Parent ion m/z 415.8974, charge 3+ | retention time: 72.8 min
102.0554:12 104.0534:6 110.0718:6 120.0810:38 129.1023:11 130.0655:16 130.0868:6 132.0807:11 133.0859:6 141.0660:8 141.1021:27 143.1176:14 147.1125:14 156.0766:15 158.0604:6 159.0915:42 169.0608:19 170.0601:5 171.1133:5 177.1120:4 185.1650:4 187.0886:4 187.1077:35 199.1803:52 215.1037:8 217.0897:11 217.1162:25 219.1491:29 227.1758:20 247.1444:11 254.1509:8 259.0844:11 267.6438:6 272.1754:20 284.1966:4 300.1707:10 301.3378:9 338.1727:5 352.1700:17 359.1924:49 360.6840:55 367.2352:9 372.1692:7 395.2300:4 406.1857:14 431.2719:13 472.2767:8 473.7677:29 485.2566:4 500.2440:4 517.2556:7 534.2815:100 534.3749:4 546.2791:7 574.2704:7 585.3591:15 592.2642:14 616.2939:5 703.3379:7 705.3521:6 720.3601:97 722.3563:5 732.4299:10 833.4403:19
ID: EGLLLWCQRK, high, 99%
Molecular formula: C56H92N16O14S
Theoretical neutral mass: 1244.6700 Da
Precursor error: +0.3 ppm
Intensity explained: 55%
Residues whose order the peaks leave open: E1-L3, Q8-R9
Fragment annotation: 102.0554 a1; 129.1023 y1-H2O; 130.0868 y1-NH3; 143.1176 internal-GL-CO; 147.1125 y1; 159.0915 imm(W); 169.0608 b2-H2O; 171.1133 internal-GL; 199.1803 internal-LL-CO; 227.1758 internal-LL; 267.6438 y4++; 272.1754 internal-LW-CO; 284.1966 internal-GLL; 300.1707 internal-LW; 352.1700 y5-NH3++; 360.6840 y5++; 395.2300 b4-H2O; 431.2719 y3; 473.7677 y7++; 517.2556 y4-NH3; 534.2815 y4; 703.3379 y5-NH3; 720.3601 y5; 833.4403 y6
Looks chimeric with: VFLLPDK (2+), giving 247.1444 b2; 359.1924 y3; 472.2767 y4; 585.3591 y5; 732.4299 y6

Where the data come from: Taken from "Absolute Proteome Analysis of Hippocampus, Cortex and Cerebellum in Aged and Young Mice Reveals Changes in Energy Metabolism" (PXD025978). Organism of origin: Mus musculus. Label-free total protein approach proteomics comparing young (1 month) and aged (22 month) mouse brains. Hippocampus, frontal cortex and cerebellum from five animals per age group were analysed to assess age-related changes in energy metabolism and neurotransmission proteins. Sample details: strain: C57BL/10J; extract: SDS lysate, MED FASP LysC and trypsin digest. The enzyme used for digestion was trypsin. These are HCD spectra acquired on Q Exactive HF.